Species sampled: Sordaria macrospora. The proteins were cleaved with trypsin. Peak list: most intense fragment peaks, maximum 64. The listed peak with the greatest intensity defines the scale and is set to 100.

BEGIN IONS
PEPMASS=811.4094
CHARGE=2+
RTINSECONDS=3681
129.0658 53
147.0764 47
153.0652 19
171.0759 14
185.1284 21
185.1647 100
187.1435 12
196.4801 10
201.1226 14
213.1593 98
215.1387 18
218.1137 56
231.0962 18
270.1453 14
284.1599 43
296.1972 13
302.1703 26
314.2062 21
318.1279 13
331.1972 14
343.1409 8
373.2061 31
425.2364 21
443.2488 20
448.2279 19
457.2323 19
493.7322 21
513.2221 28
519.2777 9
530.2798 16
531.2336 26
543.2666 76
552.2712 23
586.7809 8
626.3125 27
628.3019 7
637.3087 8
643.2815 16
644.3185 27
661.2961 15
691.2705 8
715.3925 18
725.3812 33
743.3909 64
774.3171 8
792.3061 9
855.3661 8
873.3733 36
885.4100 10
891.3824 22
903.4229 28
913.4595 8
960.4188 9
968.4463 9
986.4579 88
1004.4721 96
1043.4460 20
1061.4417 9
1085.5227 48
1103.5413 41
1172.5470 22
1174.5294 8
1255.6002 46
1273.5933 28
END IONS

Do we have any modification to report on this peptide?
Yes, as follows: carbamidomethylation on C9.

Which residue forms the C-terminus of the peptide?
It is alanine (A).

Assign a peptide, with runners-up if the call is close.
{"LVTESGGVC(cam)TVSTLAGA": 0.99}

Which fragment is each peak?
y2 = 147.0764, y3 = 218.1137, y4 = 331.1972, y6 = 519.2777, b2 = 213.1593, b3 = 314.2062, b4 = 443.2488, b5 = 530.2798, b7 = 644.3185, b8 = 743.3909, b9 = 903.4229, b10 = 1004.4721, b11 = 1103.5413, y2-H2O = 129.0658, b3-H2O = 296.1972, b4-H2O = 425.2364, b7-H2O = 626.3125, b8-H2O = 725.3812, b9-H2O = 885.4100, b10-H2O = 986.4579, b11-H2O = 1085.5227, b12-H2O = 1172.5470, b13-H2O = 1273.5933, a2 = 185.1647, a8 = 715.3925, LA internal = 185.1284, TL-CO internal = 187.1435, VT internal = 201.1226, TL internal = 215.1387, TE internal = 231.0962, STL-H2O internal = 284.1599, STL internal = 302.1703, TES internal = 318.1279, STLA internal = 373.2061

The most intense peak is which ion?
Ion: a2. m/z: 185.1647. Corresponds to the first 2 residues (LV), charge 1+, minus CO.

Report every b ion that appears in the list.
b2, b3, b4, b5, b7, b8, b9, b10 and b11.